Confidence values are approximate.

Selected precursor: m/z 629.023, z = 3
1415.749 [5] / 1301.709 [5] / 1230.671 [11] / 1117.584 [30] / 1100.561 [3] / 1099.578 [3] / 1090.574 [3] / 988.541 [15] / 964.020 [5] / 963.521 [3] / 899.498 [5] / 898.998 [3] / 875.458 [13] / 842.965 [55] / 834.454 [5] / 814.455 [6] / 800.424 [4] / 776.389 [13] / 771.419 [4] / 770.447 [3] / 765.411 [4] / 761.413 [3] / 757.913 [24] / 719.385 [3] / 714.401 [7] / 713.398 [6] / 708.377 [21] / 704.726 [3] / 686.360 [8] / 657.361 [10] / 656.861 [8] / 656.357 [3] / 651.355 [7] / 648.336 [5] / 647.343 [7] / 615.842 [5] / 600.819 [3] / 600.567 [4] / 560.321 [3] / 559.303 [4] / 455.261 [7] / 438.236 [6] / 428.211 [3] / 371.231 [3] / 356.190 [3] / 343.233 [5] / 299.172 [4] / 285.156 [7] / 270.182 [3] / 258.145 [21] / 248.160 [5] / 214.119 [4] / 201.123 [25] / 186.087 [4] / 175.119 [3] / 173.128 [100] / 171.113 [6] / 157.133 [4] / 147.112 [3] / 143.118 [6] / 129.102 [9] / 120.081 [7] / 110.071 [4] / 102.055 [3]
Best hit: SLGLVNAIELVENRETK
Confidence: 90%
PTMs: none | Calculated monoisotopic mass: 1884.0316 Da | Intensity explained: 78% | Bonds covered: 14 of 16 | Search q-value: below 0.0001 | Source protein: Adenosylmethionine-8-amino-7-oxononanoate aminotransferase (bioA, B2UNW1) | Residues: 373-389 | Species: Akkermansia muciniphila | Residues whose order the peaks leave open: N13-E15
Peak identities: y(1) = 147.11; y(2) = 248.16; y(5) = 647.34; y(6) = 776.39; y(7) = 875.46; y(7) 2+ = 438.24; y(8) = 988.54; y(9) = 1117.58; y(10) = 1230.67; y(10) 2+ = 615.84; y(11) = 1301.71; y(11) 2+ = 651.36; y(12) = 1415.75; y(12) 2+ = 708.38; y(13) 2+ = 757.91; y(14) 2+ = 814.46; y(15) 2+ = 842.97; y(16) 2+ = 899.50; b(2) = 201.12; b(3) = 258.15; b(4) = 371.23; y(1)-H2O = 129.10; y(9)-H2O = 1099.58; y(9)-NH3 = 1100.56; y(15)-NH3 2+ = 834.45; a(2) = 173.13; a(4) = 343.23; internal LG-CO = 143.12; internal LG = 171.11; internal NA = 186.09; internal VN = 214.12; internal GLV = 270.18; internal VNA = 285.16; internal NAI = 299.17; internal NAIE = 428.21; imm(E) = 102.06

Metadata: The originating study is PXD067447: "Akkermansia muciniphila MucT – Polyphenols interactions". Sample: Akkermansia muciniphila ATCC BAA-835. Experimental condition: strain: MucT (ATCC BAA-835); material: cells; medium: basal medium; treatment: vehicle control; time: 21 h. The protease used was trypsin. Instrument = Orbitrap Exploris 480; fragmentation = HCD.